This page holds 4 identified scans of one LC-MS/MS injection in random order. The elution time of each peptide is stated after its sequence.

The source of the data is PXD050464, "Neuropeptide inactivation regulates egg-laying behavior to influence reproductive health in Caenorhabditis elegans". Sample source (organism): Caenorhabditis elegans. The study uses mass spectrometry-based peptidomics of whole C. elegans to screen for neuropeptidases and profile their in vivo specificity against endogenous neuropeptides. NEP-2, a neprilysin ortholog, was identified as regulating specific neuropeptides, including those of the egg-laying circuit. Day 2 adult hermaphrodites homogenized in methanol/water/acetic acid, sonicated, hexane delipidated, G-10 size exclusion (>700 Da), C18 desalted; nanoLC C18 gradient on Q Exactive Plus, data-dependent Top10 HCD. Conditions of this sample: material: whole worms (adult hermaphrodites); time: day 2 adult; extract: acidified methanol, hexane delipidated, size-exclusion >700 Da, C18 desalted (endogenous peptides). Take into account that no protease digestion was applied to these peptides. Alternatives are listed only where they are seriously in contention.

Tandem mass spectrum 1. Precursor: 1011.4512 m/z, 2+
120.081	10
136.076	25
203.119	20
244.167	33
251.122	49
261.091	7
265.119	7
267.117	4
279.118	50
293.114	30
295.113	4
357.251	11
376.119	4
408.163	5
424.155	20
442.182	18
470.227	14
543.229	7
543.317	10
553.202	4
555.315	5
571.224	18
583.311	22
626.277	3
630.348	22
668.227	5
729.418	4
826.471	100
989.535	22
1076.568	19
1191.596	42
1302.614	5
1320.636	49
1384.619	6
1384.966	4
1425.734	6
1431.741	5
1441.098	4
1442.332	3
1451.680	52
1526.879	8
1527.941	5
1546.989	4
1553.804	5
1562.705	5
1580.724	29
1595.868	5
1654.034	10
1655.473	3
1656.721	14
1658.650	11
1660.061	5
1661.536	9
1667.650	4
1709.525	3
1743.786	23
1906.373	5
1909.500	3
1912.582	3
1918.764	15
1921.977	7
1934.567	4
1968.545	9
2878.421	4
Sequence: FMYEMEDSYPVSGELPK (confidence 99%)
Peak assignments:
- 120.081: immonium F
- 136.076: immonium Y
- 244.167: y(2)
- 251.122: a(2)
- 261.091: internal EM
- 265.119: internal YE-CO
- 267.117: internal MY-CO
- 279.118: b(2)
- 293.114: internal YE
- 295.113: internal MY
- 357.251: y(3)
- 376.119: internal MED
- 424.155: internal MYE
- 442.182: b(3)
- 470.227: internal PVSGE
- 543.229: a(4)
- 543.317: y(5)
- 553.202: internal YEME
- 571.224: b(4)
- 583.311: internal PVSGEL
- 630.348: y(6)
- 729.418: y(7)
- 826.471: y(8)
- 989.535: y(9)
- 1076.568: y(10)
- 1191.596: y(11)
- 1320.636: y(12)
- 1451.680: y(13)
- 1562.705: y(14)-H2O
- 1580.724: y(14)
- 1743.786: y(15)
Elution time: 56.8 minutes

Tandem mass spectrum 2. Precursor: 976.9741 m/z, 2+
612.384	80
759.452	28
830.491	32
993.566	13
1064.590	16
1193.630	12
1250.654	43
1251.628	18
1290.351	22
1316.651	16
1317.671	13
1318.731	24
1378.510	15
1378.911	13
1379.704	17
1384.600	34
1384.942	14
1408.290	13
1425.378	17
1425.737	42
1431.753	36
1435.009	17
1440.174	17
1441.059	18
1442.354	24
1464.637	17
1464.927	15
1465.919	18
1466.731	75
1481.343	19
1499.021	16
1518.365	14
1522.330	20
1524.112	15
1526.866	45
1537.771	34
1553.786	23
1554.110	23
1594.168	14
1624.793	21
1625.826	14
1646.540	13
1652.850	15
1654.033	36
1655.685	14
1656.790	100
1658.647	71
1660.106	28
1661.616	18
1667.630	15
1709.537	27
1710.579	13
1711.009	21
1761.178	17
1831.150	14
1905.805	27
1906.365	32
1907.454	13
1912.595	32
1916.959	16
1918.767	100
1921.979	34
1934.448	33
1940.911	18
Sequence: SGPSSASEGEAYAFPGLRGL (confidence 99%)
Peak assignments:
- 612.384: y(6)
- 759.452: y(7)
- 830.491: y(8)
- 1064.590: y(10)
- 1193.630: y(11)
- 1250.654: y(12)
- 1379.704: y(13)
- 1466.731: y(14)
- 1537.771: y(15)
- 1624.793: y(16)
Elution time: 57.6 minutes

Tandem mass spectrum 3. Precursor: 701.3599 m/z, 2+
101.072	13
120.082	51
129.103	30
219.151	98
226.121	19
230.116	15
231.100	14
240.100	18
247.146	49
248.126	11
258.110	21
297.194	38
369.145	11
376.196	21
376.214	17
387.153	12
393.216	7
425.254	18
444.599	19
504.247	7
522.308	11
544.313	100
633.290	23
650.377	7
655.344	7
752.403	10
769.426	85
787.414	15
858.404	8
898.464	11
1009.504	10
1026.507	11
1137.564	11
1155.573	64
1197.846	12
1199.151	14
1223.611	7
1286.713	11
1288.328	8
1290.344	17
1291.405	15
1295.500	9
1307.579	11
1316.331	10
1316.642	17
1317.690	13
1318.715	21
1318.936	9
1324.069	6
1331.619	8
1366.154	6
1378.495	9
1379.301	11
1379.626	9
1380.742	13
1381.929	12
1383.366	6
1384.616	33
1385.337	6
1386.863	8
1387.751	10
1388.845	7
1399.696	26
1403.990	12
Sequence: FVEQEPQPAKQT (confidence 99%)
Peak assignments:
- 101.072: immonium Q
- 120.082: immonium F
- 219.151: a(2)
- 226.121: internal PQ
- 230.116: y(2)-H2O
- 231.100: y(2)-NH3
- 240.100: internal EQ-H2O
- 247.146: b(2)
- 248.126: y(2)
- 258.110: internal EQ
- 297.194: internal PAK
- 369.145: internal EQE-H2O
- 376.214: y(7)-H2O++
- 387.153: internal EQE
- 425.254: internal QPAK
- 504.247: b(4)
- 522.308: internal PQPAK
- 544.313: y(5)
- 633.290: b(5)
- 655.344: y(6)-NH3
- 752.403: y(7)-NH3
- 769.426: y(7)
- 858.404: b(7)
- 898.464: y(8)
- 1009.504: y(9)-NH3
- 1026.507: b(9)
- 1137.564: b(10)-NH3
- 1155.573: y(10)
Elution time: 15.9 minutes

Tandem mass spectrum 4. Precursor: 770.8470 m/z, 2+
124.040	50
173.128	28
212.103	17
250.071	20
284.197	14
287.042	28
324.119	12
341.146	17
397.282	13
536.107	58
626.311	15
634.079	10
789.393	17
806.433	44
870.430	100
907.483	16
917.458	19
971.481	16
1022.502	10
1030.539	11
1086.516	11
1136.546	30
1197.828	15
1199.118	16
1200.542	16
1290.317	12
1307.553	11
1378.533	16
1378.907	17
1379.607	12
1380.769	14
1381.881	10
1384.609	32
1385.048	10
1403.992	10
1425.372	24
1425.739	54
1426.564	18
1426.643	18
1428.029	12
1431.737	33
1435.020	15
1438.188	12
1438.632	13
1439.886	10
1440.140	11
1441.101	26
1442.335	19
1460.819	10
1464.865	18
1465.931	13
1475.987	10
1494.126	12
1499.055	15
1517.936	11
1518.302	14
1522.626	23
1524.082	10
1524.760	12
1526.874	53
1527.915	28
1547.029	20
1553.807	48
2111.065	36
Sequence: NPENDTPFGTM(ox)RF-(amid) (confidence 99%)
Peak assignments:
- 212.103: b(2)
- 324.119: b(3)-NH3
- 341.146: b(3)
- 626.311: y(5)
- 806.433: y(7)-CH4SO
- 870.430: y(7)
- 907.483: y(8)-CH4SO
- 971.481: y(8)
- 1022.502: y(9)-CH4SO
- 1086.516: y(9)
- 1136.546: y(10)-CH4SO
- 1200.542: y(10)
- 1426.643: y(12)
Elution time: 32.7 minutes